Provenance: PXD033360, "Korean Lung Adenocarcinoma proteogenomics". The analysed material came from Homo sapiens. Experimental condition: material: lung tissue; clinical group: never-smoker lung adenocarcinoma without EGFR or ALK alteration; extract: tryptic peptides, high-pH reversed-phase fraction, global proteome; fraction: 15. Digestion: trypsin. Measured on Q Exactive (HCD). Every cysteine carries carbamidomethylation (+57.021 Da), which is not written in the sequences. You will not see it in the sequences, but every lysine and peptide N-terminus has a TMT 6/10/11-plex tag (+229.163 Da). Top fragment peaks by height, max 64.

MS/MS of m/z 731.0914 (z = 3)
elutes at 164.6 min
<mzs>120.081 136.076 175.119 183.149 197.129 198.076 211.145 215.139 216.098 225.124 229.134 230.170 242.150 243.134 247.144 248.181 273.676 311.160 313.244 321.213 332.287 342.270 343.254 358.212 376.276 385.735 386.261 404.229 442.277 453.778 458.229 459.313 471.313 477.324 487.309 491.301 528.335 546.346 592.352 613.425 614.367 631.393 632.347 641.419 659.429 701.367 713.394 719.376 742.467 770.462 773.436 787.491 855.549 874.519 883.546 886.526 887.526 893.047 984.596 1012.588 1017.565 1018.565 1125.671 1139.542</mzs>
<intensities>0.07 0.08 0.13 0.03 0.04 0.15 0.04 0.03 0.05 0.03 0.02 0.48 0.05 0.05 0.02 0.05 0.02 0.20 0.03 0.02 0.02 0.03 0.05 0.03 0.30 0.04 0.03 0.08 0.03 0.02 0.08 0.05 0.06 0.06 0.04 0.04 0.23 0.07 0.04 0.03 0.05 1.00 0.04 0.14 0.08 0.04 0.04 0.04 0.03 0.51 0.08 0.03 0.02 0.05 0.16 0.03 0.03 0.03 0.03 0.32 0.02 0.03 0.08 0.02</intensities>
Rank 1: LQGLEIELQSQLSM[Oxidation]K
Certainty: leaning
Competing matches: IQGLEIELQSQLSM[Oxidation]K (doubtful)
Leucine and isoleucine cannot be told apart here.
Precursor neutral mass: 2190.252 Da
Peak labels (best match):
intact tag 230.17
b1 343.25
y1 376.28
y2-CH4SO 459.31
b2 471.31
b3 528.34
y3-CH4SO 546.35
a4 613.43
b4 641.42
y4-CH4SO 659.43
a5 742.47
b5 770.46
y5-CH4SO 787.49
a6 855.55
y6-CH4SO 874.52
b6 883.55
a7 984.60
b7 1012.59
b8 1125.67